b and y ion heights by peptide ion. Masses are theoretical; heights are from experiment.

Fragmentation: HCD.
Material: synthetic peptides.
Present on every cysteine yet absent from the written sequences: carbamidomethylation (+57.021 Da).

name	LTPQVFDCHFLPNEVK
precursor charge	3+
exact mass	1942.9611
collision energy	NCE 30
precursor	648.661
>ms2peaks
mz:147.113 ab:31 (y1) | mz:215.139 ab:65 (b2) | mz:246.181 ab:27 (y2) | mz:375.224 ab:4 (y3) | mz:489.267 ab:2 (y4) |
mz:492.269 ab:8 (y8(2+)) | mz:572.284 ab:59 (y9(2+)) | mz:586.320 ab:90 (y5) | mz:629.798 ab:8 (y10(2+)) | mz:699.404 ab:35 (y6) |
mz:703.332 ab:39 (y11(2+)) | mz:752.866 ab:78 (y12(2+)) | mz:816.896 ab:18 (y13(2+)) | mz:846.472 ab:29 (y7) | mz:865.422 ab:100 (y14(2+)) |
mz:983.531 ab:8 (y8) | mz:1143.562 ab:6 (y9) | mz:1258.589 ab:6 (y10) | mz:1405.657 ab:8 (y11) | mz:1504.725 ab:2 (y12)

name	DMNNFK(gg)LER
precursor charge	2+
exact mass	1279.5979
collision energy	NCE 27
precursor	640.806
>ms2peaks
mz:175.119 ab:50 (y1) | mz:247.075 ab:42 (b2) | mz:304.162 ab:40 (y2) | mz:361.118 ab:23 (b3) | mz:417.246 ab:75 (y3) |
mz:460.751 ab:14 (y6(2+)) | mz:475.161 ab:24 (b4) | mz:517.773 ab:61 (y7(2+)) | mz:583.293 ab:25 (y8(2+)) | mz:622.229 ab:22 (b5) |
mz:659.383 ab:88 (y4) | mz:806.452 ab:100 (y5) | mz:920.495 ab:71 (y6) | mz:1034.538 ab:79 (y7)

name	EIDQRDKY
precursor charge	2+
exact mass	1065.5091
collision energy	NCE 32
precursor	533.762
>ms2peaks
mz:182.081 ab:22 (y1) | mz:243.134 ab:10 (b2) | mz:310.176 ab:9 (y2) | mz:355.185 ab:19 (y5(2+)) | mz:412.698 ab:17 (y6(2+)) |
mz:425.203 ab:10 (y3) | mz:443.225 ab:24 (b7(2+)) | mz:469.241 ab:17 (y7(2+)) | mz:581.304 ab:10 (y4) | mz:709.363 ab:44 (y5) |
mz:757.348 ab:13 (b6) | mz:824.390 ab:100 (y6) | mz:885.442 ab:11 (b7)

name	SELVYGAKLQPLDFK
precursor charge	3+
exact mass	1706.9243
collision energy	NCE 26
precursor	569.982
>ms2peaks
mz:147.113 ab:3 (y1) | mz:217.082 ab:45 (b2) | mz:294.181 ab:16 (y2) | mz:330.166 ab:37 (b3) | mz:409.208 ab:2 (y3) |
mz:429.234 ab:10 (b4) | mz:494.795 ab:2 (y8(2+)) | mz:530.313 ab:2 (y9(2+)) | mz:558.824 ab:26 (y10(2+)) | mz:592.298 ab:1 (b5) |
mz:619.345 ab:12 (y5) | mz:640.356 ab:100 (y11(2+)) | mz:689.890 ab:45 (y12(2+)) | mz:746.432 ab:52 (y13(2+)) | mz:810.953 ab:1 (y14(2+)) |
mz:860.488 ab:3 (y7)

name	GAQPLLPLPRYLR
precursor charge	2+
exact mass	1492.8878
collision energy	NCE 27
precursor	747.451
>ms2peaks
mz:129.066 ab:6 (b2) | mz:175.119 ab:46 (y1) | mz:257.124 ab:20 (b3) | mz:354.177 ab:6 (b4) | mz:451.266 ab:4 (y3) |
mz:457.782 ab:17 (y7(2+)) | mz:467.261 ab:21 (b5) | mz:514.324 ab:5 (y8(2+)) | mz:580.345 ab:34 (b6) | mz:619.393 ab:100 (y10(2+)) |
mz:683.422 ab:15 (y11(2+)) | mz:704.420 ab:5 (y5) | mz:914.557 ab:64 (y7) | mz:1027.641 ab:9 (y8) | mz:1237.778 ab:25 (y10) |
mz:1319.783 ab:33 (b12)

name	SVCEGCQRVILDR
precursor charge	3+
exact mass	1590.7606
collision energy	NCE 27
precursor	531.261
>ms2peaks
mz:175.119 ab:3 (y1) | mz:187.108 ab:10 (b2) | mz:347.138 ab:2 (b3) | mz:530.290 ab:2 (y8(2+)) | mz:558.801 ab:18 (y9(2+)) |
mz:623.322 ab:19 (y10(2+)) | mz:703.337 ab:100 (y11(2+))

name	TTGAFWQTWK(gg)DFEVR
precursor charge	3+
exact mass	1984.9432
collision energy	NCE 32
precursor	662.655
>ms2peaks
mz:203.103 ab:48 (b2) | mz:260.124 ab:9 (b3) | mz:274.187 ab:34 (y2) | mz:331.161 ab:9 (b4) | mz:403.230 ab:17 (y3) |
mz:454.235 ab:11 (y6(2+)) | mz:478.230 ab:3 (b5) | mz:547.275 ab:17 (y7(2+)) | mz:550.298 ab:43 (y4) | mz:597.799 ab:10 (y8(2+)) |
mz:661.828 ab:6 (y9(2+)) | mz:664.309 ab:5 (b6) | mz:665.325 ab:86 (y5) | mz:754.868 ab:23 (y10(2+)) | mz:792.367 ab:5 (b7) |
mz:828.402 ab:12 (y11(2+)) | mz:863.920 ab:6 (y12(2+)) | mz:892.431 ab:16 (y13(2+)) | mz:893.415 ab:4 (b8) | mz:907.463 ab:72 (y6) |
mz:942.955 ab:3 (y14(2+)) | mz:1093.542 ab:65 (y7) | mz:1194.590 ab:100 (y8) | mz:1322.649 ab:43 (y9) | mz:1508.728 ab:10 (y10)